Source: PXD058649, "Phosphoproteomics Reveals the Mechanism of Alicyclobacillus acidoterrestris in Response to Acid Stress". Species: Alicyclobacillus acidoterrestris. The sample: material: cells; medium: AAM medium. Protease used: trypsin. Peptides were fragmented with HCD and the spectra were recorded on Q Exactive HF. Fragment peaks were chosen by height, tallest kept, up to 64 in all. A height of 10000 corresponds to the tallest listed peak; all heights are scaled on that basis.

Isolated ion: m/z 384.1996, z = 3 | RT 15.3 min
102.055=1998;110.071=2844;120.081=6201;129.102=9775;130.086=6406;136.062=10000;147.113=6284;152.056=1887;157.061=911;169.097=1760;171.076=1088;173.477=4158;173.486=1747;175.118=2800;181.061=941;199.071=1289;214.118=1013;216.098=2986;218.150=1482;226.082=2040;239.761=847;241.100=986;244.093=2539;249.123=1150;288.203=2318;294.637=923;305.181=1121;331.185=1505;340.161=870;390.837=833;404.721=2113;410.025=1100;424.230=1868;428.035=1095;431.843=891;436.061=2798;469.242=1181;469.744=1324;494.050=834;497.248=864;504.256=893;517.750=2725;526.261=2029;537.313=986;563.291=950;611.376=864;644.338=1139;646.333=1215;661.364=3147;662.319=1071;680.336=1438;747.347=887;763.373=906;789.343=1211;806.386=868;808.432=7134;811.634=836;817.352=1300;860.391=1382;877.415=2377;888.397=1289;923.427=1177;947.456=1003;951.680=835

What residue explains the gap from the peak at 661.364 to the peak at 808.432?
The gap is 147.068, which matches phenylalanine (F), residue mass 147.068.

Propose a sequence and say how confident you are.
#1 VNEFARESAK: 99%

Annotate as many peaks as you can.
147.113 -> y1+; 218.150 -> y2+; 305.181 -> y3+; 661.364 -> y6+; 331.185 -> y6++; 808.432 -> y7+; 404.721 -> y7++; 469.242 -> y8++; 526.261 -> y9++; 214.118 -> b2+; 129.102 -> y1-H2O+; 130.086 -> y1-NH3+; 644.338 -> y6-NH3+; 517.750 -> y9-NH3++; 504.256 -> internal-EFAR; 102.055 -> imm E; 120.081 -> imm F; 469.744 -> y8++ iso1

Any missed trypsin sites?
missed=1; after R6.